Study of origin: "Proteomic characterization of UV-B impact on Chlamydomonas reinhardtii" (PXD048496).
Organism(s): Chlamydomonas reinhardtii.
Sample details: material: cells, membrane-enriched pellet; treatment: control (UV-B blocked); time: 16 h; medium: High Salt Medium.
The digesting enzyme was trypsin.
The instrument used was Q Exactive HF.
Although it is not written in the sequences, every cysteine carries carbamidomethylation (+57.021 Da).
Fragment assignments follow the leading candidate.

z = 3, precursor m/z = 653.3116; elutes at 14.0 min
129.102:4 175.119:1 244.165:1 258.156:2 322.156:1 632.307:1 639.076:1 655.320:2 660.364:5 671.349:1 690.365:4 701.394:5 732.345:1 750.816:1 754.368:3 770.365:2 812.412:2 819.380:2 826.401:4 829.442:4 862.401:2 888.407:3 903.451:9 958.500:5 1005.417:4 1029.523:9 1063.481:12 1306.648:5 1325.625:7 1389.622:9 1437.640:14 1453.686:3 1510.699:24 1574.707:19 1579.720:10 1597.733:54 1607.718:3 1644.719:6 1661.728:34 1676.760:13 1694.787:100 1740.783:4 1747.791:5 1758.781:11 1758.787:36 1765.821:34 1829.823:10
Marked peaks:
y_15-64: 1694.787
y_14-64: 1597.733
y_15: 1758.787
y_16-64: 1765.821
y_14: 1661.728
y_13-64: 1510.699
y_13: 1574.707
y_16: 1829.823
y_11: 1389.622
y_11-64: 1325.625
y_14-17: 1644.719
y_15-18: 1740.783
y_5-64: 690.365
y_5: 754.368
y_12-64: 1453.686
y_2-64: 258.156
y_1: 175.119
y_2: 322.156
Possible sequences:
1) KAPSGQGTNTFDRFEM(+15.99)R (prob. 99%)
Calculated monoisotopic mass: 1956.9112 Da
Cleavages seen: 8 of 16
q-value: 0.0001
Stretches of unproven order: G5-Q6, G7-D12, R13-E15